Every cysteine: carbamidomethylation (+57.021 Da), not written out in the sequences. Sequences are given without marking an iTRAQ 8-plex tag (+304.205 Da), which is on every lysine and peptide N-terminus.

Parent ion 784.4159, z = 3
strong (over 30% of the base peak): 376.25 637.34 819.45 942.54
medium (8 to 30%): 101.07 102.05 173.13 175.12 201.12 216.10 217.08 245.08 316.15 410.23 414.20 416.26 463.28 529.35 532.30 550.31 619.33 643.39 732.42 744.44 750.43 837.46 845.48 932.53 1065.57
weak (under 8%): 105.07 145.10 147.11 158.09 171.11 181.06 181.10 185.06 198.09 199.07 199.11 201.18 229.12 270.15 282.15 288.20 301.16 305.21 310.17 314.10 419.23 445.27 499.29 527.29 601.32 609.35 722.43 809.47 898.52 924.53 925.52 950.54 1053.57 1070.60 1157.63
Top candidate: ASSSISIDESQPTTNIQIR (very high, 99%)
PTMs: only the fixed ones | Precursor mass error: -1.0 ppm | Explained intensity: 89% | Bonds covered: 18 of 18 | Precursor neutral mass: 2350.226 Da | Stretches of unproven order: none
Identified fragments: immonium Q 101.07, immonium E 102.05, y1-17 158.09, internal-PT-28 171.11, internal-SI-28 173.13, y1 175.12, internal-PT-18 181.10, internal-SQ-18 198.09, internal-ES-18 199.07, internal-PT 199.11, internal-SI 201.12, internal-SQ 216.10, internal-ES 217.08, internal-ID 229.12, internal-DE 245.08, y2 288.20, intact tag 305.21, internal-SID 316.15, b1 376.25, internal-SQPT 414.20, y3 416.26, b2-18 445.27, b2 463.28, y9-17^2 527.29, y4 529.35, b3-18 532.30, b3 550.31, a4 609.35, b4-18 619.33, b4 637.34, y5 643.39, a5 722.43, b5-18 732.42, y6 744.44, b5 750.43, a6 809.47, b6-18 819.45, b6 837.46, y7 845.48, y8-18 924.53, y8-17 925.52, b7-18 932.53, y8 942.54, b7 950.54, y9-17 1053.57, b8 1065.57, y9 1070.60, y10 1157.63

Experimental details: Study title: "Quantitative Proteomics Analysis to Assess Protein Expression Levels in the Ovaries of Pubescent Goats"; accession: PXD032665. In terms of species, the sample is from Capra hircus. Conditions of this sample: strain: Anhui white goat; material: ovary; itraq mix: prepubertal and pubertal ovaries. The protein sample was treated with trypsin for digestion. Acquisition instrument: Q Exactive HF.